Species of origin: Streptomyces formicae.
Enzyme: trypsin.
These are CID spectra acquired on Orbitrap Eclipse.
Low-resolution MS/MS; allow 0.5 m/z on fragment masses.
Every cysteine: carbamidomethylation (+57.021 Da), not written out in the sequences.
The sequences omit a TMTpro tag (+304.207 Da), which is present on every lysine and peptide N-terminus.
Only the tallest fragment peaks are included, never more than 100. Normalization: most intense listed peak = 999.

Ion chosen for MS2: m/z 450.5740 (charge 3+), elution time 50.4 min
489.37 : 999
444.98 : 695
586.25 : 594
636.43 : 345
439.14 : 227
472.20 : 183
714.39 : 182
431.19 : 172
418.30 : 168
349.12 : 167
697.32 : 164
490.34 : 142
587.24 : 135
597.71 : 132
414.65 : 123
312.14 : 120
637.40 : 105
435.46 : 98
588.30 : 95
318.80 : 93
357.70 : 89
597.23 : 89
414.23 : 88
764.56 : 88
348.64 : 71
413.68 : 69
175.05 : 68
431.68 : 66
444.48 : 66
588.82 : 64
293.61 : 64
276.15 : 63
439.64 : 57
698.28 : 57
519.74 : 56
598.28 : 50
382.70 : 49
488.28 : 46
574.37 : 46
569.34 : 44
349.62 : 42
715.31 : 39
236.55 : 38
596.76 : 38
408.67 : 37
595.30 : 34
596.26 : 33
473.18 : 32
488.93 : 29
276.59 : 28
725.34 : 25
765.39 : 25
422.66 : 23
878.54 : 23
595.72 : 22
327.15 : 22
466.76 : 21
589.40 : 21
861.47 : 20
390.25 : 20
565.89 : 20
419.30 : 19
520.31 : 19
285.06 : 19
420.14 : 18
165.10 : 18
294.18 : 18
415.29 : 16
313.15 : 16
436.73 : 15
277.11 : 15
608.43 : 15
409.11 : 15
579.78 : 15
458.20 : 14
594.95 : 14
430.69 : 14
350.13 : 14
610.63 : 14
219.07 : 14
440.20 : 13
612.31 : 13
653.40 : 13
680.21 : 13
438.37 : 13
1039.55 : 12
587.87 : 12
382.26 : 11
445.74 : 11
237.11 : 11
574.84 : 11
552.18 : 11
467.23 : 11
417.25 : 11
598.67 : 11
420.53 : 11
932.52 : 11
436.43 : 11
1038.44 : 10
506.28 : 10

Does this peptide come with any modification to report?
The answer is no.

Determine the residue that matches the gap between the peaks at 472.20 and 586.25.
For a gap of 114.05, the match is asparagine (N), with residue mass 114.04.

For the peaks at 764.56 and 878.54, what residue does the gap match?
The difference is 113.98, which corresponds to asparagine (N), residue mass 114.04.

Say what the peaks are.
y1 175.05
y2 312.14
y3 472.20
y4 586.25
y4++ 293.61
y5 714.39
y5++ 357.70
y6++ 431.19
y7++ 466.76
b1 418.30
b2 489.37
b3 636.43
b3++ 318.80
b4 764.56
b4++ 382.70
b5 878.54
b6++ 519.74
y5-NH3 697.32
a1 390.25
prec-H2O+++ 444.98
b1 M+1 419.30
y3 M+1 473.18
b2 M+1 490.34
y4 M+1 587.24
b3 M+1 637.40
y5-NH3 M+1 698.28
y5 M+1 715.31
b4 M+1 765.39

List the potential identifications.
  LAFQNCHR - 99%

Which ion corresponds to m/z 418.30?
m/z 418.30 is labelled b1, which refers to the first residue (L), charge 1+.

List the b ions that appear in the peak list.
b1, b2, b3, b4, b5 and b6.

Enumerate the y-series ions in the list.
y1, y2, y3, y4, y5, y6 and y7.